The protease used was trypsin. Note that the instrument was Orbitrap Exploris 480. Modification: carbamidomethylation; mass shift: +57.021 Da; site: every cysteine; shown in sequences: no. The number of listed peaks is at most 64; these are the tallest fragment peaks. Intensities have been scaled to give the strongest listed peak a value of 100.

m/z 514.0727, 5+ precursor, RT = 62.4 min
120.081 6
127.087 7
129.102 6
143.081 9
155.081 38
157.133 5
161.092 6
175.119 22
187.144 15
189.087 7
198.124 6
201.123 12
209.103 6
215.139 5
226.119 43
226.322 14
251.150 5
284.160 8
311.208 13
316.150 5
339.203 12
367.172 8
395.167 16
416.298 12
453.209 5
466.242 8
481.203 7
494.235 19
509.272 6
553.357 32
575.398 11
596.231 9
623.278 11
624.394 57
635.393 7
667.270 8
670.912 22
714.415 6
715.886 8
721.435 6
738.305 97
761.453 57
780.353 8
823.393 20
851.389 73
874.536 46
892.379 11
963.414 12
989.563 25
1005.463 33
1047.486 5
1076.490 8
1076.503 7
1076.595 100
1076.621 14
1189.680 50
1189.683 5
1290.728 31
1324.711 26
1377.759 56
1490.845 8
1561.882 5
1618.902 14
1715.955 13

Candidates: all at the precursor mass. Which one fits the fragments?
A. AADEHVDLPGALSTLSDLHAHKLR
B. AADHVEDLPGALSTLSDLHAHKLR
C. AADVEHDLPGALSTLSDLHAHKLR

Candidate B: AADHVEDLPGALSTLSDLHAHKLR. Ion types: b and y; matched: 21 for A, 23 for B and 21 for C.

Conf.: firm, 99%
Fragment annotation: y1 (175.12); y3 (416.30); y4 (553.36); y5 (624.39); y6 (761.45); y7 (874.54); y8 (989.56); y9 (1076.60); y10 (1189.68); y11 (1290.73); y12 (1377.76); y13 (1490.85); y14 (1561.88); y15 (1618.90); y16 (1715.96); b2 (143.08); b4 (395.17); b5 (494.24); b6 (623.28); b7 (738.31); b8 (851.39); b10 (1005.46); b11 (1076.50); a4 (367.17); a5 (466.24); a8 (823.39); PG-CO internal (127.09); PG internal (155.08); ST-CO internal (161.09); TL-CO internal (187.14); ST internal (189.09); LS internal (201.12); HA internal (209.10); TL internal (215.14); PGA internal (226.12); LH internal (251.15); LSD internal (316.15); LPGA internal (339.20); SDLH internal (453.21); DHVE internal (481.20)